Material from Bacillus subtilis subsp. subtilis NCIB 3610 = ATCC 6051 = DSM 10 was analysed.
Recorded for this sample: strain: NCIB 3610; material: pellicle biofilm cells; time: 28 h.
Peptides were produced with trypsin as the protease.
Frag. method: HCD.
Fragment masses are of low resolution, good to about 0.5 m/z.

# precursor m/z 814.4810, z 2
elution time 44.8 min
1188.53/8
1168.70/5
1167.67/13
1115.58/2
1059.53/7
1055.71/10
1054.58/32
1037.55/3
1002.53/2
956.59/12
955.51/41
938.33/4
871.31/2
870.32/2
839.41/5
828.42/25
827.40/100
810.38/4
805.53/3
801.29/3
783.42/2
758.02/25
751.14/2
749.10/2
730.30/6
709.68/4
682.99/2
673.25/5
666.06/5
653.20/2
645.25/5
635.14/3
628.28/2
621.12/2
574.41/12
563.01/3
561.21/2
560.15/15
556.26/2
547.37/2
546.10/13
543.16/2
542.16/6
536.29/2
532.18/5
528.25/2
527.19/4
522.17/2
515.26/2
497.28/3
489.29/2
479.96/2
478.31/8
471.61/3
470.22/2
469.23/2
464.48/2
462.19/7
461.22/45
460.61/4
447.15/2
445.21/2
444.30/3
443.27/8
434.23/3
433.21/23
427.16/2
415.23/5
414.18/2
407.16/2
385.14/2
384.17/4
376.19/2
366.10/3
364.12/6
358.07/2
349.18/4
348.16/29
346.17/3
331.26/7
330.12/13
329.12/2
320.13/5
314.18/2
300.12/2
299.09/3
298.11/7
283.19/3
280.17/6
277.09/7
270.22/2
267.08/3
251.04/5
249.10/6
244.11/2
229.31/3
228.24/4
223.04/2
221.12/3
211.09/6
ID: IPSYLVKPGQTIGVR
Assignment confidence: confident
Not ruled out: -
Modifications: none
Molecular formula: C75H126N20O20
Mass error: +1.1 ppm
Share of listed intensity explained: 57%
Cleavages seen: 8 of 14
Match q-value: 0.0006
Protein match: Small ribosomal subunit protein uS4 (rpsD, P21466)
Protein positions: 128-142
Species: Bacillus subtilis
Fragment annotation:
b2 211.09
a3 270.22
b3-H2O 280.17
b3 298.11
y3-NH3 314.18
a4 433.21
b4-H2O 443.27
b4 461.22
b4 isotope 462.19
y9++ or b9++ 478.31
b5-H2O 556.26
b5 574.41
y7 730.30
y14++ 758.02
b7-H2O 783.42
y8-NH3 810.38
y8 827.40
y8 isotope 828.42
y9 955.51
y9 isotope 956.59
y10-NH3 1037.55
y10 1054.58
y10 isotope 1055.71
y11 1167.67
y11 isotope 1168.70